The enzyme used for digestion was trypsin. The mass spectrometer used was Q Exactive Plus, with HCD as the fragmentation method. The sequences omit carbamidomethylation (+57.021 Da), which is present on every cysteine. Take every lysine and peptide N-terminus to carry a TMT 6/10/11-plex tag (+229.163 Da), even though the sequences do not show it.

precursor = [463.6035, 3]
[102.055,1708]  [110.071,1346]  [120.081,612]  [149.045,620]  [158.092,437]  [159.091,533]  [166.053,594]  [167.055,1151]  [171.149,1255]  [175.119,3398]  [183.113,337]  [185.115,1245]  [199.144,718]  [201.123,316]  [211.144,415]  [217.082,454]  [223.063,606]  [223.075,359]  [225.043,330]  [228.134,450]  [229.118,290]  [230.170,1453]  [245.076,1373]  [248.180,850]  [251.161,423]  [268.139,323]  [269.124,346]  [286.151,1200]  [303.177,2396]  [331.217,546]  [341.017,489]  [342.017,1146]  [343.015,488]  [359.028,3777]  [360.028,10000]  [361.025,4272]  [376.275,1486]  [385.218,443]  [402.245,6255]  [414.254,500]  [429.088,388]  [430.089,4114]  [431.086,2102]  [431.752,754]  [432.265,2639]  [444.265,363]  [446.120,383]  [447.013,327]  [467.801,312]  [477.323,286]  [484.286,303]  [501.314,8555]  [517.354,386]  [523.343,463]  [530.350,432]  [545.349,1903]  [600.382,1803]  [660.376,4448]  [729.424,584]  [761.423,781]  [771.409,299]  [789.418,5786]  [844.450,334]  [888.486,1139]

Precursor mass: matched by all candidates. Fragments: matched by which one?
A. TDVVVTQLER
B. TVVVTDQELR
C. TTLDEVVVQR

Select C (TTLDEVVVQR).

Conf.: 99%
Fragment annotation:
- y1, 175.119
- y2, 303.177
- y3, 402.245
- y4, 501.314
- y4^2, 251.161
- y5, 600.382
- y6, 729.424
- y7, 844.450
- b1, 331.217
- b2, 432.265
- b3, 545.349
- b4, 660.376
- b5, 789.418
- b6, 888.486
- y1-NH3, 158.092
- y2-NH3, 286.151
- y3-NH3, 385.218
- y4-NH3, 484.286
- b2-H2O, 414.254
- b5-H2O, 771.409
- a3, 517.354
- a5, 761.423
- VV-CO internal, 171.149
- VV internal, 199.144
- LD-CO internal, 201.123
- DE-CO internal, 217.082
- VQ internal, 228.134
- LD internal, 229.118
- DE internal, 245.076
- E immonium, 102.055
- tag ion, 230.170